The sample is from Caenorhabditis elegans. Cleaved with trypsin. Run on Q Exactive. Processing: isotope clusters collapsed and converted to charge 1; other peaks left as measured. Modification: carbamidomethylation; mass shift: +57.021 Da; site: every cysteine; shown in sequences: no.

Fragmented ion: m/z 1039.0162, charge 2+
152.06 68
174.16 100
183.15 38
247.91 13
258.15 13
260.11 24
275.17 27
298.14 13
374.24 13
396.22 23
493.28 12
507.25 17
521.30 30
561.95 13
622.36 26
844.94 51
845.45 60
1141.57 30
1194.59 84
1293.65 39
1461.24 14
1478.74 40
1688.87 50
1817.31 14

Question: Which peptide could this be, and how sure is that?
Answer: VCEPIGQVTNEDITFVQK
Reliability: high, 99%
Could also be: none close

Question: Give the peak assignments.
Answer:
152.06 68 unassigned
174.16 100 unassigned
183.15 38 unassigned
247.91 13 unassigned
258.15 13 y2-NH3
260.11 24 b2
275.17 27 y2
298.14 13 unassigned
374.24 13 y3
396.22 23 internal PIGQ
493.28 12 unassigned
507.25 17 unassigned
521.30 30 y4
561.95 13 unassigned
622.36 26 y5
844.94 51 y15 2+
845.45 60 y15 2+ 13C
1141.57 30 unassigned
1194.59 84 y10
1293.65 39 y11
1461.24 14 unassigned
1478.74 40 y13
1688.87 50 y15
1817.31 14 unassigned